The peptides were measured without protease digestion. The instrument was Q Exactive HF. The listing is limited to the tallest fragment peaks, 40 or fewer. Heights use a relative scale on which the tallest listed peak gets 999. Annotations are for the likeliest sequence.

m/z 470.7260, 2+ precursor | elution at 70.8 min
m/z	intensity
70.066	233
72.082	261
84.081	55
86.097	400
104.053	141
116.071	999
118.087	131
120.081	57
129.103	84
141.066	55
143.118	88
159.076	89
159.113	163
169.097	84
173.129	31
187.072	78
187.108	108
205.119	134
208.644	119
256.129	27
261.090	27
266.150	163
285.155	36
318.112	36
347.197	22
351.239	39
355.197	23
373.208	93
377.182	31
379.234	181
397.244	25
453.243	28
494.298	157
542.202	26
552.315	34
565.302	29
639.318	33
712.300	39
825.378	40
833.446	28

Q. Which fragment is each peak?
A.
* 116.07 = y1
* 397.24 = y4
* 494.30 = y5
* 187.07 = b2
* 318.11 = b3
* 712.30 = b7
* 825.38 = b8
* 379.23 = y4-H2O
* 159.08 = a2
* 169.10 = int(PA)
* 261.09 = int(EM)
* 266.15 = int(PPA)
* 70.07 = imm(P)
* 86.10 = imm(L/I)
* 104.05 = imm(M)

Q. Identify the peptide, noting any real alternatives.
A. GEMEPPALP
Conf.: near certain
Also possible: none close

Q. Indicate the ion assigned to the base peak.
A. m/z: 116.071 | Ion: y1 | Description: the last residue (P), charge 1+

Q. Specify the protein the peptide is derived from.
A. Telomere length regulation protein TEL2 homolog (TELO2, Q9Y4R8), residues 40 to 48.

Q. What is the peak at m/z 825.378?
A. You are looking at b8 at m/z 825.378, which corresponds to the first 8 residues (GEMEPPAL), charge 1+.